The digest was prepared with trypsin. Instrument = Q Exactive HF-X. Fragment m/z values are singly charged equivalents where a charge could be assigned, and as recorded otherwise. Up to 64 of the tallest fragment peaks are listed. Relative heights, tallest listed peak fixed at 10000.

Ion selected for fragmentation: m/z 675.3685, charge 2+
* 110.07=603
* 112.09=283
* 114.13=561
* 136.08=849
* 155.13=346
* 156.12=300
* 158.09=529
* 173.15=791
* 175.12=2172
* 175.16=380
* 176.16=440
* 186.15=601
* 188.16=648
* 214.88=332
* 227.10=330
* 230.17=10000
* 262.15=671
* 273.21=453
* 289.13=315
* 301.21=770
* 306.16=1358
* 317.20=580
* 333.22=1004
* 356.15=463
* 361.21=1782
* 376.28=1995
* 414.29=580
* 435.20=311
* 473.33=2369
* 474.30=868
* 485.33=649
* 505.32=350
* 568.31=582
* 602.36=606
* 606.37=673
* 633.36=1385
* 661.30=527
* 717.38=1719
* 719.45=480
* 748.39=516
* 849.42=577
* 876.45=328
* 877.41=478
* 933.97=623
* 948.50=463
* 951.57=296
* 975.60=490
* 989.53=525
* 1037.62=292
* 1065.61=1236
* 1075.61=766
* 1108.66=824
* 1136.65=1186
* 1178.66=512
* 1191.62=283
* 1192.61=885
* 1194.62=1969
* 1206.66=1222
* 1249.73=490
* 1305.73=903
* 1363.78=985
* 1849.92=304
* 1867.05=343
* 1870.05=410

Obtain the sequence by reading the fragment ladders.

Converting the precursor at m/z 675.3685 (2+) to neutral mass gives 1348.722 Da.

y ladder, starting at 19.018 for water plus a proton, read from the C-terminus:
y1 376.28: +357.26 = K(+229.16)
y2 473.33: +97.05 = P
y3 633.36: +160.03 = C(+57.02)
y4 748.39: +115.03 = D
y5 876.45: +128.06 = Q
y6 989.53: +113.08 = L/I
Step from the last y ion to MH+: 360.20 = M with the terminal +229.16

The b ions, taken from the N-terminus, build up from a proton (1.007):
b1 361.21: +360.20 = M with the terminal +229.16
b2 474.30: +113.09 = L/I
b3 602.36: +128.06 = Q
b4 717.38: +115.02 = D
b5 877.41: +160.03 = C(+57.02)
From: last b ion; to: whole peptide (MH+ - H2O); difference: 454.31 = possibly K(+229.16) + P

The peptide assignment is [TMT6plex]-MLQDC[Carbamidomethyl]PK[TMT6plex], for which the calculated mass is 1348.725 Da. The steps do not tell L from I, so the letters chosen there are not shown by the ladders.

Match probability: 0.99
Fragment assignments: y1 at 376.28; y2 at 473.33; y3 at 633.36; y4 at 748.39; y5 at 876.45; y6 at 989.53; b1 at 361.21; b2 at 474.30; b3 at 602.36; b4 at 717.38; b5 at 877.41; a1 at 333.22; a5 at 849.42; whole tag at 230.17